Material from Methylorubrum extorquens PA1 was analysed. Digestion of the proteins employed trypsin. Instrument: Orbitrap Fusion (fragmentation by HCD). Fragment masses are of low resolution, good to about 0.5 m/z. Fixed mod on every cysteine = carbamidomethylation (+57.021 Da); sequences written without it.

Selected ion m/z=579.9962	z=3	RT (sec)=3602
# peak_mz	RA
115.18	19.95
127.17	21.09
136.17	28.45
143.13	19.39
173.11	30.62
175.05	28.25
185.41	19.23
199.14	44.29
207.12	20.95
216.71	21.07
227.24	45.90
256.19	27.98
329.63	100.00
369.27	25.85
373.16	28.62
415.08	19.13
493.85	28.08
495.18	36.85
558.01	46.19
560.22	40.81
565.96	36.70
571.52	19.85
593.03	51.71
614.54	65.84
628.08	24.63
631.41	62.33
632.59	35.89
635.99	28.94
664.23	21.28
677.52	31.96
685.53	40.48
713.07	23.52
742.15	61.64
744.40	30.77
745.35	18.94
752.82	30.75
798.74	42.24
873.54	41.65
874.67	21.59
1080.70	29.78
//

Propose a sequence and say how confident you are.
(carb)-VILVGNLGRDPETRR (0.85)

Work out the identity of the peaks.
y8+++ or y5++: 329.63
y13++: 742.15
y14++: 798.74
y12++: 685.53
y13+++: 495.18
b10: 1080.70
y11++: 635.99
y1: 175.05
y8++: 493.85
b2: 256.19
b3: 369.27
y3++: 216.71
a1: 115.18
b1: 143.13
b3++: 185.41

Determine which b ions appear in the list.
b1, b2, b3 and b10.